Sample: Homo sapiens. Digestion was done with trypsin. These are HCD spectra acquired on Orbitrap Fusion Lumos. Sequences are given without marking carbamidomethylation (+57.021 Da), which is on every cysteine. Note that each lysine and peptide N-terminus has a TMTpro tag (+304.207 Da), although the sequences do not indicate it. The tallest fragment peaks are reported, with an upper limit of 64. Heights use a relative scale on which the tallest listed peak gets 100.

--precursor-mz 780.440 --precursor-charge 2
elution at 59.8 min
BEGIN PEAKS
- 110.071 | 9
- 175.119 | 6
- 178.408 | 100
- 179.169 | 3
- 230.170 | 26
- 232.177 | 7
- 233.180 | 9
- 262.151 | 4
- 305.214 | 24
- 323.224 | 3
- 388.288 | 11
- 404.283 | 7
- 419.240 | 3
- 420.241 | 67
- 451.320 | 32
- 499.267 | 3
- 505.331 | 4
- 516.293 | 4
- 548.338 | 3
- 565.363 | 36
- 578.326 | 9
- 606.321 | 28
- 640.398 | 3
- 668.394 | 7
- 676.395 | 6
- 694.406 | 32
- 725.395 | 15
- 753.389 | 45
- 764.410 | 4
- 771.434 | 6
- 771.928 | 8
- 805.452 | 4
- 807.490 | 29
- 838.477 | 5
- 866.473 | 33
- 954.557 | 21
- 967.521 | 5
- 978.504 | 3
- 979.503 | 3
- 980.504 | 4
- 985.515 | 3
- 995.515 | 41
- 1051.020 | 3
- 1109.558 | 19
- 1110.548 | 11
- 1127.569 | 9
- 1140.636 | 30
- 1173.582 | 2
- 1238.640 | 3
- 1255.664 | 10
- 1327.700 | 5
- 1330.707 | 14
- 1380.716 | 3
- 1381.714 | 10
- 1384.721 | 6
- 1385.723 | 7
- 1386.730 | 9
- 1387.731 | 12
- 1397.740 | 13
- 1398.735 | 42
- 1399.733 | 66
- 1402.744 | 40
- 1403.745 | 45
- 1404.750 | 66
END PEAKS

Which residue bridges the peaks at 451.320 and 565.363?
Here the gap is 114.043, a match for asparagine (N) with its residue mass of 114.043.

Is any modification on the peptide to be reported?
No, none to report.

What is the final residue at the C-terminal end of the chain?
K = lysine.

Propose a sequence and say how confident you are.
  DWFLENK | very high, 99%

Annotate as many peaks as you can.
451.320 is y1+, 565.363 is y2+, 694.406 is y3+, 807.490 is y4+, 954.557 is y5+, 1140.636 is y6+, 420.241 is b1+, 606.321 is b2+, 753.389 is b3+, 866.473 is b4+, 995.515 is b5+, 1109.558 is b6+, 548.338 is y2-NH3+, 676.395 is y3-H2O+, 578.326 is a2+, 725.395 is a3+, 838.477 is a4+, 967.521 is a5+, 771.434 is prec-H2O++, 771.928 is prec-NH3++, 305.214 is cleaved tag

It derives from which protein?
tRNA N(3)-cytidine methyltransferase METTL2A (METTL2A, Q96IZ6), residues 114 to 120; it is shared, with other genes numbering 1.